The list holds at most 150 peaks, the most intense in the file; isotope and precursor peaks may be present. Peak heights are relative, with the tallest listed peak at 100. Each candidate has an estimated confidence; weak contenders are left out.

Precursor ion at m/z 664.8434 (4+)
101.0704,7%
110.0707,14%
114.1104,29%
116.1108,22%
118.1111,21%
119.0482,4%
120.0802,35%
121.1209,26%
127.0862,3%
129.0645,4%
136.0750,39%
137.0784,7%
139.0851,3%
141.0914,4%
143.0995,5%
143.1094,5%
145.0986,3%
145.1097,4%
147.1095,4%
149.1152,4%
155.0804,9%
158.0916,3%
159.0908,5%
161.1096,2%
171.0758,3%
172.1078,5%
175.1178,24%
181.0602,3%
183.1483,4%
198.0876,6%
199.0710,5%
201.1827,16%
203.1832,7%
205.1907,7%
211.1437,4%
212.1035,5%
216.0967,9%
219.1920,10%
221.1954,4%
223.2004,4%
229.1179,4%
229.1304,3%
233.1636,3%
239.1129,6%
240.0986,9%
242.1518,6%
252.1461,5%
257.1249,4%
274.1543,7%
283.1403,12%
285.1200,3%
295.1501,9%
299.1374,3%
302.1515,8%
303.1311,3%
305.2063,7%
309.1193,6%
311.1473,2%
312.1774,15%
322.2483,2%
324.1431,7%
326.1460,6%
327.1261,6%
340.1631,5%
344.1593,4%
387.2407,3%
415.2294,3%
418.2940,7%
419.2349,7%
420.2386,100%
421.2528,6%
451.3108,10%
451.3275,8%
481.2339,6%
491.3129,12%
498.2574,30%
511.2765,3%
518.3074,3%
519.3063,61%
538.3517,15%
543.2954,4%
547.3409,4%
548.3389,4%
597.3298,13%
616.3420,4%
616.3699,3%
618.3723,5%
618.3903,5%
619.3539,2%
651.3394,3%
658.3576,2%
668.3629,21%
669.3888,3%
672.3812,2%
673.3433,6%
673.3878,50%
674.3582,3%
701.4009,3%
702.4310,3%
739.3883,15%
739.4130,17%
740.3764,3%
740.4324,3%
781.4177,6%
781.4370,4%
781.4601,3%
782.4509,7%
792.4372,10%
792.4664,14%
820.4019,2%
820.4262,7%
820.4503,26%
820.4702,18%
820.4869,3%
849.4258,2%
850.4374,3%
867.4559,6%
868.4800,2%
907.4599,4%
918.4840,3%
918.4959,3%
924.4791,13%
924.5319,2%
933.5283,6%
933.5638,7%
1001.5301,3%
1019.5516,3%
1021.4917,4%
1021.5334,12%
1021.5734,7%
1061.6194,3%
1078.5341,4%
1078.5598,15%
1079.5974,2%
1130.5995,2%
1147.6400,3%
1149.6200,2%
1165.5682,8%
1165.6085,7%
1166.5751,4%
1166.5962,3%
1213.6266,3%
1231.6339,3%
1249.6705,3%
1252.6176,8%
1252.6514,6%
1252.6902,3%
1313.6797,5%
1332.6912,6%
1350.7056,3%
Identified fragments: 175.1178 = y1 +R; 312.1774 = y2 +H; 498.2574 = y3 +W; 597.3298 = y4 +V; 668.3629 = y5 +A; 867.4559 = y7 +QA; 924.4791 = y8 +G; 1021.5334 = y9 +P; 511.2765 = y9(2+); 1078.5598 = y10 +G; 1252.6176 = y12 +SS; 420.2386 = b1 +[iTRAQ8plex]-D; 519.3063 = b2 +V; 673.3878 = b4 +PG; 820.4503 = b5 +F; 933.5283 = b6 +L; 158.0916 = y1-NH3; 295.1501 = y2-NH3; 481.2339 = y3-NH3; 651.3394 = y5-NH3; 850.4374 = y7-NH3; 907.4599 = y8-NH3; 491.3129 = a2; 127.0862 = int(PG-CO); 155.0804 = int(PG); 198.0876 = int(QS-H2O); 212.1035 = int(GPG); 216.0967 = int(QS); 229.1304 = int(QQ-CO); 242.1518 = int(LQ); 257.1249 = int(QQ); 283.1403 = int(PGQ); 285.1200 = int(SQS-H2O); 299.1374 = int(SGPG); 302.1515 = int(PGF); 303.1311 = int(SQS); 324.1431 = int(WH); 340.1631 = int(GPGQ); 543.2954 = int(PGFLQ); 101.0704 = immonium Q; 110.0707 = immonium H; 159.0908 = immonium W; 114.1104 = reporter; 116.1108 = reporter; 118.1111 = reporter; 121.1209 = reporter
Top candidate: [iTRAQ8plex]-DVPGFLQQSQSSGPGQAAVWHR, 99%
Mods: an iTRAQ 8-plex tag on the N-terminus
Chemical formula: C110[13C]7H178N35[15N]O35
Monoisotopic mass: 2655.3461 Da
Precursor error: -0.6 ppm
Intensity explained: 53%
Backbone bonds with an ion: 15 of 21
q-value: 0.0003
Protein: 26S proteasome non-ATPase regulatory subunit 13 (PSMD13, A0ABI7W4U7)
Location: 3-24
Protein's organism: Felis catus
Measured neutral mass: 2655.344 Da
Order taken from the database: P3-G4, Q7-Q10, Q16-A17
Probable second peptide in the scan: [iTRAQ8plex]-LEAYHTQTTPLVEYYSK[iTRAQ8plex] [z=4] - 538.3517 = y2; 547.3409 = b2; 618.3723 = b3; 781.4370 = b4; 918.4959 = b5; 1019.5516 = b6

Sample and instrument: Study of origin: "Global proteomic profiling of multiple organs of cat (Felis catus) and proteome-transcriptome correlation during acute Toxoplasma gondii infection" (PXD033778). Organism(s): Felis catus. Recorded for this sample: time: 7 days post-infection. The proteins underwent trypsin digestion. The instrument in this experiment was TripleTOF 5600.